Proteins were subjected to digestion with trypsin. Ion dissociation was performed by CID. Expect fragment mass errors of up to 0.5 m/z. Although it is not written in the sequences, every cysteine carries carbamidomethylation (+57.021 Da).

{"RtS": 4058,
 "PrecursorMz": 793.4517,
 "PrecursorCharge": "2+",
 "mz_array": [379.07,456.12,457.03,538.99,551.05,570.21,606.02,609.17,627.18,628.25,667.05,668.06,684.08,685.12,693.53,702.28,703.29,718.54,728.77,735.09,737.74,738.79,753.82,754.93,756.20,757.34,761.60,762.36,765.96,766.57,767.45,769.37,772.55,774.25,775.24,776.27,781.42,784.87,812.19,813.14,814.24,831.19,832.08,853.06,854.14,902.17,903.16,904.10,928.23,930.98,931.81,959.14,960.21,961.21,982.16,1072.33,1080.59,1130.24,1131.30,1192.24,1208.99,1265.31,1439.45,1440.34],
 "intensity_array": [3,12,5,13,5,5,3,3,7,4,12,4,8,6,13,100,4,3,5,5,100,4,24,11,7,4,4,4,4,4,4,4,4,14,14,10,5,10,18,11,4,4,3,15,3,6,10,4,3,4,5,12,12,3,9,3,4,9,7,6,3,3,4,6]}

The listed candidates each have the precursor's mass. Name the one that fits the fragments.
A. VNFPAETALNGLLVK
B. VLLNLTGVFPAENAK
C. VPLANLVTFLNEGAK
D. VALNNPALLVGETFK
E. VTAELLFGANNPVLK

E, VTAELLFGANNPVLK.

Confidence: confident
Peak assignments: y8 = 812.19 | b7 = 774.25 | y13++ = 693.53 | y6-NH3 = 667.05 | y9 = 959.14 | y4 = 456.12 | b11 = 1130.24 | y6 = 684.08 | b6 = 627.18 | b7-H2O = 756.20 | b11 M+1 = 1131.30 | b9 = 902.17 | y5 = 570.21 | y6-NH3 M+1 = 668.06 | b14 = 1439.45 | b8 = 831.19 | b7-H2O M+1 = 757.34 | y10 = 1072.33 | b6-H2O = 609.17